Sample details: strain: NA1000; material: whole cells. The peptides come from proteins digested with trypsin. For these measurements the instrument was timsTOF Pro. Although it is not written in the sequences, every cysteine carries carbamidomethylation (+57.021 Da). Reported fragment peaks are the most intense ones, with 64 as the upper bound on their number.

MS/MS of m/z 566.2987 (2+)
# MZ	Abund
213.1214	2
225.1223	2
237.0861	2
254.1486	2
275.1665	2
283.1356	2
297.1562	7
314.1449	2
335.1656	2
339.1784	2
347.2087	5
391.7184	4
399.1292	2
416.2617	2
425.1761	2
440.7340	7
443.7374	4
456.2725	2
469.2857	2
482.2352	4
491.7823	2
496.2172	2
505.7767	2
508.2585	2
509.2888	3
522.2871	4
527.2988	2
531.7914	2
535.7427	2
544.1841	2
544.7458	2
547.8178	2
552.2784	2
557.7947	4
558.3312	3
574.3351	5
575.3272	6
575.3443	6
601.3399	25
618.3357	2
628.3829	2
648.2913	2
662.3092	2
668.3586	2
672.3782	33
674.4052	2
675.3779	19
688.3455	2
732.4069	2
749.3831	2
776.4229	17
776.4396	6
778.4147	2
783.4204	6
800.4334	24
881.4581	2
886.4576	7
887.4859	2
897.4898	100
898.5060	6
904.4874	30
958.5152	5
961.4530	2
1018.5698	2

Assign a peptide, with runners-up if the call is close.
SFPQAGQGALR (99%)

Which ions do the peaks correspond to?
897.49 (y9), 672.38 (y7), 601.34 (y6), 800.43 (y8), 440.73 (y9-NH3^2), 297.16 (internal-PQA), 482.24 (internal-PQAGQ), 416.26 (y4), 314.14 (internal-AGQG), 527.30 (y5-NH3)

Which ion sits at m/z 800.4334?
The signal at m/z 800.4334 is annotated y8: the last 8 residues (QAGQGALR), charge 1+.

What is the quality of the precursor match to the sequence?
The calculated value is m/z 566.2989, and the resulting error is -0.4 ppm.